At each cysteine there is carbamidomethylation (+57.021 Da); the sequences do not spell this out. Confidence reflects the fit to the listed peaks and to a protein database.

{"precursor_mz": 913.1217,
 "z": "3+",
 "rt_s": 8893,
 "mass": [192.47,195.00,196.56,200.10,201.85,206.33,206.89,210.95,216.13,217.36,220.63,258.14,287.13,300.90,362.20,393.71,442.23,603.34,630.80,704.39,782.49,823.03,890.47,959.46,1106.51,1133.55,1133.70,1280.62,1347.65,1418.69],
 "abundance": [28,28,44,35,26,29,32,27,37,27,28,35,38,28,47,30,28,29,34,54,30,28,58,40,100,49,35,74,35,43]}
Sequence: SLGMGVEDAVSAQLVFDQWTANASKL - good, 90%
Formula: C120H189N31O40S; Error: +0.1 ppm; Matched intensity: 33%; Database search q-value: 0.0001; Source protein: Ketimine reductase mu-crystallin (CRYM, A0A671WTW6); Organism: Sparus aurata; Precursor neutral mass: 2736.343 Da
Peak annotations:
mz,ion
1280.62,y11
890.47,y8
704.39,y7
1133.55,y10
959.46,b10
287.13,int SAQ
258.14,b3
603.34,y6

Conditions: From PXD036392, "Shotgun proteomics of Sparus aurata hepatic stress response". Taxon: Sparus aurata. Enzymatic digestion was performed using trypsin. Instrument | Q Exactive.